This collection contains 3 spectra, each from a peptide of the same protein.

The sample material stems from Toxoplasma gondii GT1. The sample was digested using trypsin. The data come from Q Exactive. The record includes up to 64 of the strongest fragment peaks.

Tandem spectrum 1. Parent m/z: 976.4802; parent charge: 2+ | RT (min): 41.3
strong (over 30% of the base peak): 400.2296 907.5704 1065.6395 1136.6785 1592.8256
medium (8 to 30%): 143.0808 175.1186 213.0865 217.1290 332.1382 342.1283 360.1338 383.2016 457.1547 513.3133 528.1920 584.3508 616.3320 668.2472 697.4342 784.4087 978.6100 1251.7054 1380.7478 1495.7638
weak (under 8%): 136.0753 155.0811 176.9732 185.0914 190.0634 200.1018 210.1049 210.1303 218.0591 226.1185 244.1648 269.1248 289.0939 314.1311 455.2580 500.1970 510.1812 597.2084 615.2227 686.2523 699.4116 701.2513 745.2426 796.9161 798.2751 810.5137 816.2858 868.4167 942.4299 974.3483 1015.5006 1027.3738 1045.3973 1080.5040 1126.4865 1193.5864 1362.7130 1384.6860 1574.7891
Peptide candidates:
* AAGC(+57.02)PDEDASAPLLALPQR - almost certain, 99%
Assigned peaks: y1 = 175.1186, y3 = 400.2296, y4 = 513.3133, y5 = 584.3508, y6 = 697.4342, y7 = 810.5137, y8 = 907.5704, y9 = 978.6100, y10 = 1065.6395, y11 = 1136.6785, y12 = 1251.7054, y13 = 1380.7478, y14 = 1495.7638, y15 = 1592.8256, y15++ = 796.9161, b2 = 143.0808, b3 = 200.1018, b4 = 360.1338, b7 = 701.2513, b8 = 816.2858, b10 = 974.3483, b11 = 1045.3973, y3-NH3 = 383.2016, y16-NH3++ = 868.4167, b8-H2O = 798.2751, b11-H2O = 1027.3738, a4 = 332.1382, int PD-CO = 185.0914, int GC(+57.02)-CO = 190.0634, int PD = 213.0865, int GC(+57.02) = 218.0591, int PQ = 226.1185, int AGC(+57.02) = 289.0939, int PDE = 342.1283, int PDED = 457.1547, int PDEDA = 528.1920, int PDEDAS = 615.2227

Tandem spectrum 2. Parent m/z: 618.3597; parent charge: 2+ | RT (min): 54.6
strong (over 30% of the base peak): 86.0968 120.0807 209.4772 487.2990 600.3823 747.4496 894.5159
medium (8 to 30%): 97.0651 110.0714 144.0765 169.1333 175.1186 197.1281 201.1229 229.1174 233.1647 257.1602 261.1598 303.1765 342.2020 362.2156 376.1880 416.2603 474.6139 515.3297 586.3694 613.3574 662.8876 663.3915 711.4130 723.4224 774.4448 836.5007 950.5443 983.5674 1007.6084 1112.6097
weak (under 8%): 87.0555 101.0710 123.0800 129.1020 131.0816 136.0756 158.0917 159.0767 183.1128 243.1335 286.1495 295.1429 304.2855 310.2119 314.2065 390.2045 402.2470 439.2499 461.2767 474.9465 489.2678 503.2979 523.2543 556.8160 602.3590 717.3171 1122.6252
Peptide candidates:
* LDIFFIALQR - almost certain, 99%
Assigned peaks: y1 = 175.1186, y2 = 303.1765, y3 = 416.2603, y4 = 487.2990, y5 = 600.3823, y6 = 747.4496, y7 = 894.5159, y8 = 1007.6084, y9 = 1122.6252, b2 = 229.1174, b3 = 342.2020, b4 = 489.2678, y1-NH3 = 158.0917, y2-NH3 = 286.1495, y7-NH3++ = 439.2499, a2 = 201.1229, a3 = 314.2065, a4 = 461.2767, int IF-CO = 233.1647, int IF = 261.1598, int FF = 295.1429, int DIF = 376.1880, int DIFF = 523.2543, immonium L/I = 86.0968, immonium Q = 101.0710, immonium F = 120.0807

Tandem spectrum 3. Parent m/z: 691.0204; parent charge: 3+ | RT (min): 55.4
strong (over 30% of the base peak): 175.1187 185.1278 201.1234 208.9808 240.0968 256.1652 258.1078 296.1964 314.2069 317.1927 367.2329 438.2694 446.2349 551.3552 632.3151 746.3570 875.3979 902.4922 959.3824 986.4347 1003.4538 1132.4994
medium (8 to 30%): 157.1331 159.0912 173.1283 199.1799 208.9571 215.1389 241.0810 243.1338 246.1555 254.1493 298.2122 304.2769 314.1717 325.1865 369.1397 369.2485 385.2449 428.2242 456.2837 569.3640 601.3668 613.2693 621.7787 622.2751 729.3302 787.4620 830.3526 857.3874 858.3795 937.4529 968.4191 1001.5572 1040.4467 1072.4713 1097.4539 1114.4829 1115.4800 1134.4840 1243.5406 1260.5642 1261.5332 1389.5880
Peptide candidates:
* LSILAALEQEQENWEAAR - almost certain, 99%
Assigned peaks: y1 = 175.1187, y2 = 246.1555, y3 = 317.1927, y4 = 446.2349, y5 = 632.3151, y6 = 746.3570, y7 = 875.3979, y8 = 1003.4538, y9 = 1132.4994, y10 = 1260.5642, y11 = 1389.5880, b2 = 201.1234, b3 = 314.2069, b6 = 569.3640, y4-H2O = 428.2242, y6-NH3 = 729.3302, y7-H2O = 857.3874, y7-NH3 = 858.3795, y8-NH3 = 986.4347, y9-H2O = 1114.4829, y9-NH3 = 1115.4800, y10-NH3 = 1243.5406, y10-H2O++ = 621.7787, y10-NH3++ = 622.2751, b3-H2O = 296.1964, b6-H2O = 551.3552, a2 = 173.1283, int LA-CO = 157.1331, int LA = 185.1278, int LE-CO = 215.1389, int EQ-H2O = 240.0968, int LE = 243.1338, int LAA = 256.1652, int EQ = 258.1078, int ILA = 298.2122, int ALE = 314.1717, int ILAA = 369.2485, int SILA = 385.2449, immonium W = 159.0912

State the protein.
Signal recognition particle subunit SRP68 (TGGT1_258070, S7UYW4).

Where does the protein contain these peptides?
LSILAALEQEQENWEAAR (219-236), LDIFFIALQR (551-560), AAGCPDEDASAPLLALPQR (584-602).

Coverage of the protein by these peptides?
The peptides include 47 of the 678 residues of the protein (7%).